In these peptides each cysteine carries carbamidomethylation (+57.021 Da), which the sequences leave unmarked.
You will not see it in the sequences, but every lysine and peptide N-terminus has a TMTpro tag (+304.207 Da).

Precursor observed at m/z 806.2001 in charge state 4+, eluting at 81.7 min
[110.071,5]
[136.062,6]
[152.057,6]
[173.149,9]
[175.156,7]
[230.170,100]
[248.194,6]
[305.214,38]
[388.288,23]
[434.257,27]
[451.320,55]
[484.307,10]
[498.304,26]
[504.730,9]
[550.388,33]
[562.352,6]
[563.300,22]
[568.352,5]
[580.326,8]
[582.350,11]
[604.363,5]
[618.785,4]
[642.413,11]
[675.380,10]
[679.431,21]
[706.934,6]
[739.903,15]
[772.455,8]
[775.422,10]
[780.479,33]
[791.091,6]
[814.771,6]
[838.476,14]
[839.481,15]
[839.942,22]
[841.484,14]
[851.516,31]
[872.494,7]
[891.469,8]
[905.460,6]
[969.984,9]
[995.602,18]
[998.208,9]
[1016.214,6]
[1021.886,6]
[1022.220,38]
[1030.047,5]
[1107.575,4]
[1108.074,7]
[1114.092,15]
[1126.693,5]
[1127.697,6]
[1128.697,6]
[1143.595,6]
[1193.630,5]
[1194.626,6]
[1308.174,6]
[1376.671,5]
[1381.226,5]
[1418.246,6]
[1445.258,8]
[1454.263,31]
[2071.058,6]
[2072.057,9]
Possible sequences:
* EEKPAGEEAEMEKATEVK - 99%
Molecular formula: C115[13C]28H237N25[15N]8O46S | Matched intensity: 52% | Protein match: CapZ-interacting protein (RCSD1, Q6JBY9) | Location: 301-318 | Neutral mass: 3220.771 Da | Order not shown by the fragments: P4-A5, G6-E7
Annotation: 451.320 y(1) | 550.388 y(2) | 679.431 y(3) | 780.479 y(4) | 851.516 y(5) | 642.413 y(6)(2+) | 706.934 y(7)(2+) | 772.455 y(8)(2+) | 872.494 y(10)(2+) | 1030.047 y(13)(2+) | 1114.092 y(15)(2+) | 434.257 b(1) | 563.300 b(2) | 995.602 b(3) | 498.304 b(3)(2+) | 582.350 b(5)(2+) | 675.380 b(7)(2+) | 739.903 b(8)(2+) | 775.422 b(9)(2+) | 839.942 b(10)(2+) | 905.460 b(11)(2+) | 969.984 b(12)(2+) | 791.091 b(13)(3+) | 814.771 b(14)(3+) | 891.469 b(16)(3+) | 562.352 EK internal | 305.214 intact tag

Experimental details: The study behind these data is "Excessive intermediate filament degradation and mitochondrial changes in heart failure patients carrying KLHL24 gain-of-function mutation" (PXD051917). The sample material stems from Homo sapiens. Proteolysis: trypsin. Instrument: Orbitrap Exploris 480 (fragmentation by HCD).